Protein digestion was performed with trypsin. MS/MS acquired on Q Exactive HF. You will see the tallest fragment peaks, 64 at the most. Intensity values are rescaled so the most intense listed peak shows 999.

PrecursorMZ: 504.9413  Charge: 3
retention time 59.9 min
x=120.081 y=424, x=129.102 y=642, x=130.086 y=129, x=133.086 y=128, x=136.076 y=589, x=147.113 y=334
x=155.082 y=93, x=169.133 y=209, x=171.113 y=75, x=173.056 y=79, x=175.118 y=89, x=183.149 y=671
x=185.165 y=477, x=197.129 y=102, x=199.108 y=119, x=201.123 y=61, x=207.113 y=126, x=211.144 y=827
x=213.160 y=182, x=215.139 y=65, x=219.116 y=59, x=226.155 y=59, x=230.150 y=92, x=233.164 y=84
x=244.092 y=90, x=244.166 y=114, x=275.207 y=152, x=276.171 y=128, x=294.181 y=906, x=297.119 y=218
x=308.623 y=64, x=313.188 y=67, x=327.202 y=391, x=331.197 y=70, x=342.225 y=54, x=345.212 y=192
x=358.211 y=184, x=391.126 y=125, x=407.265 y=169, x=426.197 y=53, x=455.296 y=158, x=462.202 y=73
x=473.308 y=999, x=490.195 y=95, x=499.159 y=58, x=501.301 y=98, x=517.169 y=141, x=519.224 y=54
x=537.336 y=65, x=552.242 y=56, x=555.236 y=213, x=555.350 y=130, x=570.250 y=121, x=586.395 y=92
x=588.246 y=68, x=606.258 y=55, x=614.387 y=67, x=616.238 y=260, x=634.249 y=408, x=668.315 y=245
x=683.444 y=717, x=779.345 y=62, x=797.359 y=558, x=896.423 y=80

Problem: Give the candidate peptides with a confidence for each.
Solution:
1. N[+0.9840]GAM[+15.9949]VSGPVPLPTKK - 98%

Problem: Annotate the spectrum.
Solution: y1-H2O at 129.102, y1-NH3 at 130.086, y1 at 147.113, b2 at 173.056, b3 at 244.092, y2 at 275.207, PVP internal at 294.181, PTK internal at 327.202, y6 2+ at 342.225, b4 at 391.126, PVPL internal at 407.265, b5-CH4SO at 426.197, y4-H2O at 455.296, a5 at 462.202, y4 at 473.308, b5 at 490.195, PLPTK internal at 537.336, b7-CH4SO at 570.250, y5 at 586.395, a7 at 606.258, b7-H2O at 616.238, b7 at 634.249, y6 at 683.444

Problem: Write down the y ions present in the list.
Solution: y1, y2, y4, y5 and y6.